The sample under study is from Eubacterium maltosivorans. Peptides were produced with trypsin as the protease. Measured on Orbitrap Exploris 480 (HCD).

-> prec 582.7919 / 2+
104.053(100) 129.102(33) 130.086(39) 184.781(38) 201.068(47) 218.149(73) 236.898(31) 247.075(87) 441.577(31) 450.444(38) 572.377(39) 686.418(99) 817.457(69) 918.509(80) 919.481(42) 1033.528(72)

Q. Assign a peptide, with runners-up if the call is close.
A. MDTMNQIIAK
ID confidence: almost certain, 99%
Not ruled out: none close

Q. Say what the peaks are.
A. 104.05 is immonium M, 686.42 is y6, 247.08 is b2, 918.51 is y8, 218.15 is y2, 1033.53 is y9, 817.46 is y7, 130.09 is y1-NH3, 572.38 is y5, 129.10 is y1-H2O

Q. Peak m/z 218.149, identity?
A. m/z 218.149 is y2: the last 2 residues (AK), charge 1+.

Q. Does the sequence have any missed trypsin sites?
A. No.